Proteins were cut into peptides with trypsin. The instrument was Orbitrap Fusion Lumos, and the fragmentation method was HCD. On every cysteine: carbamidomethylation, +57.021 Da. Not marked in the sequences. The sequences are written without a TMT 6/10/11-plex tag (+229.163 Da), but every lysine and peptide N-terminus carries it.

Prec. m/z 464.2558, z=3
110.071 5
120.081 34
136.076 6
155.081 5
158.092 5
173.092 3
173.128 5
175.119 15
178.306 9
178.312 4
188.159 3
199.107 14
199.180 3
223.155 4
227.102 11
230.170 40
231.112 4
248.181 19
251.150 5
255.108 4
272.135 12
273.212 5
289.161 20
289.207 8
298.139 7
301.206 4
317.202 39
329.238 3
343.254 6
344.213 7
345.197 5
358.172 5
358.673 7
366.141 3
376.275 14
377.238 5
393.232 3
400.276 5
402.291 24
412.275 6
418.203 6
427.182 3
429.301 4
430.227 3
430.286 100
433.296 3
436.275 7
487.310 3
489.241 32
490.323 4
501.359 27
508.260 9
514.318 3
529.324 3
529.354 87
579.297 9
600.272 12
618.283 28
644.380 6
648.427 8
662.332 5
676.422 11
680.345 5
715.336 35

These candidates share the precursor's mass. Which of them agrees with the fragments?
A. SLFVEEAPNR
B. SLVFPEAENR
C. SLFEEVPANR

B, SLVFPEAENR. The counts of b and y ions that match are 7 for A, 11 for B and 4 for C.

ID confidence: near certain, 99%
Peak labels: y1 175.12; y2 289.16; y3 418.20; y4 489.24; y5 618.28; y6 715.34; y6(2+) 358.17; b1 317.20; b2 430.29; b3 529.35; b4 676.42; y1-NH3 158.09; y2-NH3 272.14; y5-H2O 600.27; b2-H2O 412.28; a1 289.21; a2 402.29; a3 501.36; a4 648.43; internal PE-CO 199.11; internal PE 227.10; internal PEA 298.14; internal PEAE 427.18; immonium F 120.08; intact tag 230.17